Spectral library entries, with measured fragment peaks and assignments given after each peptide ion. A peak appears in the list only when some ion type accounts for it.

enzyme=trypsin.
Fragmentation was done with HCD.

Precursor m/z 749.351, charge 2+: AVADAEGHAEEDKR
143.118	22	a2
171.113	26	b2
175.119	24	y1
187.070	2	int. AD
201.086	1	int. AE
242.148	6	b3
258.108	5	int. ADA
286.138	2	int. VAD
303.213	100	y2
316.110	2	int. DAE
357.175	9	b4
387.150	2	int. ADAE
395.163	1	int. AEGH
400.216	1	a5
418.238	5	y3
428.213	5	b5
442.710	2	y7^2
471.225	8	y8^2
529.268	2	y4-H2O
535.745	3	y9^2
547.282	9	y4
557.260	2	b6
571.266	19	y10^2
614.276	2	b7
628.775	9	y11^2
655.791	2	y12-NH3^2
664.295	35	y12^2
676.322	8	y5
713.831	3	y13^2
723.344	9	a8
740.344	10	precursor-H2O^2
740.842	12	precursor-NH3^2
747.362	24	y6
751.339	9	b8
822.368	7	b9
884.415	14	y7
941.440	41	y8
1052.469	3	y9-H2O
1070.485	17	y9
1141.517	12	y10
1177.464	3	b12-H2O
1195.481	28	b12
1256.543	12	y11
1327.595	17	y12
Est. probability: 99%

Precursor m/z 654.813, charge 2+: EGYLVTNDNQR
175.118	3	y1
187.071	13	b2
332.122	5	b3-H2O
350.133	30	b3
417.218	26	y3
463.215	4	b4
532.241	3	y4
646.283	17	y5
730.312	4	y6-NH3
747.337	100	y6
846.405	48	y7
959.496	25	y8
Est. probability: 99%

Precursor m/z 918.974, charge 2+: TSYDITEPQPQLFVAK
147.112	4	y1
161.092	5	a2
189.087	16	b2
201.123	4	y2-NH3
218.149	6	y2
226.118	18	int. PQ
229.118	3	int. DI
279.097	14	int. YD
317.219	4	y3
330.165	4	int. DIT
334.138	8	b3-H2O
339.203	9	int. PQL
366.130	19	int. SYD
449.171	4	b4-H2O
451.228	9	int. PQPQ
464.288	13	y4
467.177	49	b4
486.274	5	int. PQLF
552.268	4	a5
562.252	3	b5-H2O
564.316	4	int. PQPQL
577.373	10	y5
580.261	10	b5
585.340	9	int. PQLFV
663.299	4	b6-H2O
711.386	10	int. PQPQLF
785.455	4	y7-NH3
802.482	48	y7
1010.569	3	y9-NH3
1027.590	100	y9
1139.622	4	y10-NH3
1156.643	18	y10
1257.687	35	y11
1485.799	3	y13
Est. probability: 99%